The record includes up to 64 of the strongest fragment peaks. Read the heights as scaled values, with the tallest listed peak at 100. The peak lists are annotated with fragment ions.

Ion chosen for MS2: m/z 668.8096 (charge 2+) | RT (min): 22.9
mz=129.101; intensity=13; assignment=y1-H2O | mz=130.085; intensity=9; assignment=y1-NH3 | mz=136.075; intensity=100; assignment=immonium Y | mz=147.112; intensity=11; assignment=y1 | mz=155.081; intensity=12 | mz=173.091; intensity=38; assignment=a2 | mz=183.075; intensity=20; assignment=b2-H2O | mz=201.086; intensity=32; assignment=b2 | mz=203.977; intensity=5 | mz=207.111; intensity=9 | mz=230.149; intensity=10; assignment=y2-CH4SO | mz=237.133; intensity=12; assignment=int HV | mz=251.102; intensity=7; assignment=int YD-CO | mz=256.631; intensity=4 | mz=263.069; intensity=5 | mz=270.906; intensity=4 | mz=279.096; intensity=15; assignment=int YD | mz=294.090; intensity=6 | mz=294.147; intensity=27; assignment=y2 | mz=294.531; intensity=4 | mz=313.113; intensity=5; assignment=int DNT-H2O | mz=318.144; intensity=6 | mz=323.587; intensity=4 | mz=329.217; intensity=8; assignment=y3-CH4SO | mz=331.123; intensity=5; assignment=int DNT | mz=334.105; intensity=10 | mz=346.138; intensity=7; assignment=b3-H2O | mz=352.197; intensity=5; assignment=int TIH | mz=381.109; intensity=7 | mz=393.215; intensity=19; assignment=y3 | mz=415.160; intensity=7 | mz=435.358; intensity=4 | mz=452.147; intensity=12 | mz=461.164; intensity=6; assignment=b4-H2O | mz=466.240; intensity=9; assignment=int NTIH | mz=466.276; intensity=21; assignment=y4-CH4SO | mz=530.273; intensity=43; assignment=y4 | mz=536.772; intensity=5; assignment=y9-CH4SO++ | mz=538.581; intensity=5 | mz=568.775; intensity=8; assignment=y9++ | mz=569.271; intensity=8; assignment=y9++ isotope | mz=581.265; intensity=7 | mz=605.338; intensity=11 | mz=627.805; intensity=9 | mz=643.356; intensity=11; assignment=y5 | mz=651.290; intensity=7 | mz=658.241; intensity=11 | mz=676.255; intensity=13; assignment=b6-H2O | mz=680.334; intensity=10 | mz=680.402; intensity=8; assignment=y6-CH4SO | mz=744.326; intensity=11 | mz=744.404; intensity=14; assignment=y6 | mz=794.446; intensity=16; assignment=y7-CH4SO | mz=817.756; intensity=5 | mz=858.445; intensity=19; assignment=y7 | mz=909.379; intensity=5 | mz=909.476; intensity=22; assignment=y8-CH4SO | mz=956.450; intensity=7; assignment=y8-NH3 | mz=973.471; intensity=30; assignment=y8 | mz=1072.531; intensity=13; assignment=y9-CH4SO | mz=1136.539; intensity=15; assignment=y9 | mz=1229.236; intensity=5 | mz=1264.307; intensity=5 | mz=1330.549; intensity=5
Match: EAYDNTIHVM[+15.9949]K
Confidence in the match: 99%
Calculated monoisotopic mass: 1335.6129 Da | Mass error: -6.2 ppm | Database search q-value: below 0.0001 | Protein match: DUF4494 domain-containing protein (Fjoh_1872, A5FIR5) | Precursor neutral mass: 1335.605 Da | Order taken from the database: E1-A2

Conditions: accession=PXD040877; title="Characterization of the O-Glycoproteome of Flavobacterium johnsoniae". Material from Flavobacterium johnsoniae UW101 was analysed. The protease here was trypsin. Mass spectrometer used: Orbitrap Fusion Lumos.